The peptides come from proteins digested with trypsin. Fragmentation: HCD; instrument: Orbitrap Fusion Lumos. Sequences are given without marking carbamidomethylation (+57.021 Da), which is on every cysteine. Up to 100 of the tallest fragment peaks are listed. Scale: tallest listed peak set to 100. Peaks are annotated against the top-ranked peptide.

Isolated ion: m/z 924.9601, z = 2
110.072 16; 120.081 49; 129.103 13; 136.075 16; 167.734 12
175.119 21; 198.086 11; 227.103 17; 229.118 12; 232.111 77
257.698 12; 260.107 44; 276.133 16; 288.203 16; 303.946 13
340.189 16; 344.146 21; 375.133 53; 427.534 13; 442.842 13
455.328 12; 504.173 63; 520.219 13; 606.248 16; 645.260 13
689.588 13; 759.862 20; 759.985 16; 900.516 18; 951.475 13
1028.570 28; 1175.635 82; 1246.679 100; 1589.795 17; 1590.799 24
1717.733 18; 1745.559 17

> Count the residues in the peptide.
Its length is 16 residues.

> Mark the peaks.
m/z 175.119: y1 +R
m/z 288.203: y2 +L
m/z 900.516: y8
m/z 1028.570: y9 +Q
m/z 1175.635: y10 +F
m/z 1246.679: y11 +A
m/z 1589.795: y14 +DEV
m/z 260.107: b2 +CV
m/z 375.133: b3 +D
m/z 504.173: b4 +E
m/z 232.111: a2
m/z 229.118: internal EV
m/z 276.133: internal FQ
m/z 344.146: internal VDE
m/z 120.081: Imm-F
m/z 1590.799: y14 M+1

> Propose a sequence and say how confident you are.
#1 CVDEVAFQDEVVAVLR (confidence 0.99)

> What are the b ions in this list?
b2, b3 and b4.

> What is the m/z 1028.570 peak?
m/z 1028.570, ion y9, the last 9 residues (QDEVVAVLR), charge 1+.

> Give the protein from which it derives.
Replication factor C subunit 4 (Rfc4, Q99J62), residues 48 to 63.